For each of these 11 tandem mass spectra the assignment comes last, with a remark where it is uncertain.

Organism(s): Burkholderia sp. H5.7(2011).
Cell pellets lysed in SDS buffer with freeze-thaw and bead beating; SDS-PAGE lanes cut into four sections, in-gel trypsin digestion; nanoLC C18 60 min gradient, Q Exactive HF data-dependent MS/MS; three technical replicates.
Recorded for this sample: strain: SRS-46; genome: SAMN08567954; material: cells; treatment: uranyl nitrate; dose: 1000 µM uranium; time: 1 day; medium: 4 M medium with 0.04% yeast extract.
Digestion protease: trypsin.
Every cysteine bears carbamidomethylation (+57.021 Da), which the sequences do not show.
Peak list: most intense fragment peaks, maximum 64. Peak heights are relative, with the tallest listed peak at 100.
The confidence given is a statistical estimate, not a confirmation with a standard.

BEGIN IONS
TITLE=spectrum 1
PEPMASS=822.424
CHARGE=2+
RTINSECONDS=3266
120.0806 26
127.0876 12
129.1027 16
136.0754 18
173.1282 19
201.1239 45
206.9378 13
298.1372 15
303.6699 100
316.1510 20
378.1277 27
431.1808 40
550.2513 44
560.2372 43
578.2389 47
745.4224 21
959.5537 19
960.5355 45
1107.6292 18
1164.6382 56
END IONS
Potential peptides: unidentified
Observed mass: 1642.833 Da

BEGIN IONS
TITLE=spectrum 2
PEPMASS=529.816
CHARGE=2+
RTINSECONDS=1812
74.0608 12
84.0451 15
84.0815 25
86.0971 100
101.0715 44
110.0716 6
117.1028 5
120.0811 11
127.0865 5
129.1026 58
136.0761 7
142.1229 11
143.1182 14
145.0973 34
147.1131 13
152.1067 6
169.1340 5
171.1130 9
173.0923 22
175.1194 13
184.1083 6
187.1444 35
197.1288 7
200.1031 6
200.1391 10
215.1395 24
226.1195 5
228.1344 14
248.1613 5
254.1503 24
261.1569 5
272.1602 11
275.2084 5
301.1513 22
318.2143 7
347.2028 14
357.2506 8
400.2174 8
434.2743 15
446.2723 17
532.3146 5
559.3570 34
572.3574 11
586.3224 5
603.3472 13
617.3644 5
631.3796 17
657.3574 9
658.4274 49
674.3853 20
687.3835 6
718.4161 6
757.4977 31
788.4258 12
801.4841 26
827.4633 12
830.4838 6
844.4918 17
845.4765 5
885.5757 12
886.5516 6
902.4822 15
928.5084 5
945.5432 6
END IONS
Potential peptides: none found
Observed mass: 1057.617 Da

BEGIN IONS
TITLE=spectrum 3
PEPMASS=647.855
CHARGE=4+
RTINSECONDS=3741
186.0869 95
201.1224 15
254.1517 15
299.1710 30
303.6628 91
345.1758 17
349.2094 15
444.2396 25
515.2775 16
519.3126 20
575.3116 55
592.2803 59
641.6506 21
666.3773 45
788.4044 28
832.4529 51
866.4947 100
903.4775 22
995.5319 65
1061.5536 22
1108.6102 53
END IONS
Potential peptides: unassigned
Observed mass: 2587.391 Da

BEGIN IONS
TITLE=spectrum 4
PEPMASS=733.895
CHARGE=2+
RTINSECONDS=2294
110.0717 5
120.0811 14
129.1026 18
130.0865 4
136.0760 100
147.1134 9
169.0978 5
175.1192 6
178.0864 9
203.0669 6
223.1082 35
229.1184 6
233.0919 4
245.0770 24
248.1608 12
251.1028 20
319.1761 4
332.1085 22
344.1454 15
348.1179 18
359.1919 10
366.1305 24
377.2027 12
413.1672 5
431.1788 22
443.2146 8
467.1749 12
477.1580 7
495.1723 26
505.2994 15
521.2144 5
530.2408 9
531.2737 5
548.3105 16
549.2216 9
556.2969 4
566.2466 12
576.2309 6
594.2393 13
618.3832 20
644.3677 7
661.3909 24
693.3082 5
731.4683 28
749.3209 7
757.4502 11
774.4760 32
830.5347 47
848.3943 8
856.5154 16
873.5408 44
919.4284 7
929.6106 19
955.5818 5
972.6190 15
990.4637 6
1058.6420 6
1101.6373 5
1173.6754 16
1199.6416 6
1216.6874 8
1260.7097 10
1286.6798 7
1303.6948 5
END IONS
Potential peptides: no reliable match
Observed mass: 1465.775 Da

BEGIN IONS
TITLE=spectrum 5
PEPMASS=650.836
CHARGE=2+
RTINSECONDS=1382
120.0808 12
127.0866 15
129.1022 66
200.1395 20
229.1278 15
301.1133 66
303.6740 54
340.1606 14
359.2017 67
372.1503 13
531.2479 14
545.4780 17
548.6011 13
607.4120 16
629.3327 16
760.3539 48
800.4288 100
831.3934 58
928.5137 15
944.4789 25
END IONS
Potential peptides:
#1 KGRQWYFGMK	60%
Observed mass: 1299.657 Da
Peak annotations: 120.0808: immonium F | 129.1022: y1-H2O | 831.3934: y6

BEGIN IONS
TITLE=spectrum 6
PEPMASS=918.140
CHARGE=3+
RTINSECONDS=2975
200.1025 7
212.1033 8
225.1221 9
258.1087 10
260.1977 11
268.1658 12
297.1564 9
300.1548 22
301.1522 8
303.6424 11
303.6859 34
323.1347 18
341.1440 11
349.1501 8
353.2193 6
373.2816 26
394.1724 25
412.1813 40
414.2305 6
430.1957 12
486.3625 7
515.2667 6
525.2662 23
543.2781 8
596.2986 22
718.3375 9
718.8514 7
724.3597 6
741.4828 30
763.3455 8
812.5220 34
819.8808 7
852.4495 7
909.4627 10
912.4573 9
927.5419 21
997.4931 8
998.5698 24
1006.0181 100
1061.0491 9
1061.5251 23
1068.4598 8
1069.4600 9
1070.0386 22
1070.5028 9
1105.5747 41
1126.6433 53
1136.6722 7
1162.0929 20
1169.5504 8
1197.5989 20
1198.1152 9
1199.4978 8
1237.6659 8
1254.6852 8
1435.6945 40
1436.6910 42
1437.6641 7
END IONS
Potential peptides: unidentified
Observed mass: 2751.398 Da

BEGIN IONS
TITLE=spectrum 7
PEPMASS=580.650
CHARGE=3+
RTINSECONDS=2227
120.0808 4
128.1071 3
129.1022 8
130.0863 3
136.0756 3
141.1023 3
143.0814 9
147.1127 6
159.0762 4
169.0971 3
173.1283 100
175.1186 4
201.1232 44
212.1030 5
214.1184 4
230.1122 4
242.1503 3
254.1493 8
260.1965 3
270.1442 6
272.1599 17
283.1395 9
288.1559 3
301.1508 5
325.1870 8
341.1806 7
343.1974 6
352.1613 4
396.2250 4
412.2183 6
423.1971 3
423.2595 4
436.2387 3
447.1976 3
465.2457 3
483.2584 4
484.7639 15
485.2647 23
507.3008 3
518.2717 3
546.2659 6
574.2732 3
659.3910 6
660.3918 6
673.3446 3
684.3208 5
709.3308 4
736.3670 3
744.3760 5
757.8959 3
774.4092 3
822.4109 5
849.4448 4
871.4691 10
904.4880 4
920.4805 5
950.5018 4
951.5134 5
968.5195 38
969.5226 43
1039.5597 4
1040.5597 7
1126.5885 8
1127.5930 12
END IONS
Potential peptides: not identified
Observed mass: 1738.928 Da

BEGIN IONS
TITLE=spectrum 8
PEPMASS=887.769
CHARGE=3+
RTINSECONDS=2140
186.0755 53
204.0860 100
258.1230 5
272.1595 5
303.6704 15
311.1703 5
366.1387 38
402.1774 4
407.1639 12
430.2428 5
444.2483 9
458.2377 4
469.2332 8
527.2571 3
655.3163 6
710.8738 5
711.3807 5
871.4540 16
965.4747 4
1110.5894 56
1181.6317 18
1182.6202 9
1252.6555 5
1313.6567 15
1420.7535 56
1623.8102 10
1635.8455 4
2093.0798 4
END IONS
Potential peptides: none found
Observed mass: 2660.285 Da

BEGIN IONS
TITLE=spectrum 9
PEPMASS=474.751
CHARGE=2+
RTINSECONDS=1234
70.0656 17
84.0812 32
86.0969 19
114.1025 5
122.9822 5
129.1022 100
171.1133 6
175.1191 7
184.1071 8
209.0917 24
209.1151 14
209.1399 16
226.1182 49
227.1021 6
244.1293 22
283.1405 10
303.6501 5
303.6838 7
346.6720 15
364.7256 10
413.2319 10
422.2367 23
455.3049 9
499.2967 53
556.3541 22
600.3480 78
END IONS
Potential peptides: no reliable match
Observed mass: 947.487 Da

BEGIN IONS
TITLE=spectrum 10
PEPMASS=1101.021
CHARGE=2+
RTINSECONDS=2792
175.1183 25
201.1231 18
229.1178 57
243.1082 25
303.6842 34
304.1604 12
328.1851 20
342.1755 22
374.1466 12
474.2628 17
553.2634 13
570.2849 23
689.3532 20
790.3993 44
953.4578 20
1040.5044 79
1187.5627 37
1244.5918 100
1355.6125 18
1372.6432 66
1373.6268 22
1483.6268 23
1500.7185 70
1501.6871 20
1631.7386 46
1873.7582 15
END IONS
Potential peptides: unidentified
Observed mass: 2200.027 Da

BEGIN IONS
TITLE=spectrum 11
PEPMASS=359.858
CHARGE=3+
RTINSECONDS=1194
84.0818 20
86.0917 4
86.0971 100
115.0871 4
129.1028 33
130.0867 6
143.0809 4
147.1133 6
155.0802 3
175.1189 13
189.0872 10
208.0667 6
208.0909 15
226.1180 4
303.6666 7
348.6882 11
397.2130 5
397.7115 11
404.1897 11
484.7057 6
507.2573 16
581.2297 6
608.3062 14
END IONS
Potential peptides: no reliable match
Observed mass: 1076.552 Da